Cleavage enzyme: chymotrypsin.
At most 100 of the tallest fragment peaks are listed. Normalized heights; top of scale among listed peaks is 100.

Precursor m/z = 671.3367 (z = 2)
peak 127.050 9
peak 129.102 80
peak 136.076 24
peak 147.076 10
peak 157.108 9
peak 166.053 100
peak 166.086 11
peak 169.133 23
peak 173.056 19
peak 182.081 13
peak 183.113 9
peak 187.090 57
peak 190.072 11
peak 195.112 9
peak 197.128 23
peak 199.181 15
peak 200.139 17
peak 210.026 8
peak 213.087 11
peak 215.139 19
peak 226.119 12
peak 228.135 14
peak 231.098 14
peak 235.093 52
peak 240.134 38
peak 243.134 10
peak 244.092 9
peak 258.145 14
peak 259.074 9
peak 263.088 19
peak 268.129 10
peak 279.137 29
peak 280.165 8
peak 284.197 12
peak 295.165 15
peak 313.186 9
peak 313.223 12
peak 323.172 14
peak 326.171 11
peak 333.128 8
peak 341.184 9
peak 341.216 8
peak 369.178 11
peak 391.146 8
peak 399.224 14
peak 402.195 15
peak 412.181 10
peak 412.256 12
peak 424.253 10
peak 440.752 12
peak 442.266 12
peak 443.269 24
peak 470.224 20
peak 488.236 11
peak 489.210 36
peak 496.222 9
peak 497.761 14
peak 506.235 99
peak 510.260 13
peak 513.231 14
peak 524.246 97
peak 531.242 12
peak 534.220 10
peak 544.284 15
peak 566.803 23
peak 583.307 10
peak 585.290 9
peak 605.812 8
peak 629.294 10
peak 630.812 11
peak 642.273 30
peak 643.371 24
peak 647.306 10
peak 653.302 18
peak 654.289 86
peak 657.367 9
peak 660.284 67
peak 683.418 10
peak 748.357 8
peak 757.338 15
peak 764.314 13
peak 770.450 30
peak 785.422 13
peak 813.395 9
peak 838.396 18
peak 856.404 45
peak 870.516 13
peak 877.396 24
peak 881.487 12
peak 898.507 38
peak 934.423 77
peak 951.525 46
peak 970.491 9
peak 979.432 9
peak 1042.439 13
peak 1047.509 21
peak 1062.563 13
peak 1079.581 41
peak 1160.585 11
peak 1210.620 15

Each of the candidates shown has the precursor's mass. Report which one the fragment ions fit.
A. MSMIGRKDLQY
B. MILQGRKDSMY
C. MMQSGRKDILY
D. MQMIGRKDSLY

Best fit: C
For the b and y ions, the match counts are 4 for A, 5 for B, 11 for C and 8 for D.

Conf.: high
Annotated peaks: 136.08 immonium Y, 182.08 y1, 235.09 a2, 263.09 b2, 295.17 y2, 391.15 b3, 605.81 y10^2, 934.42 b8, 951.53 y8, 1047.51 b9, 1062.56 y9-NH3, 1079.58 y9, 1160.59 b10, 1210.62 y10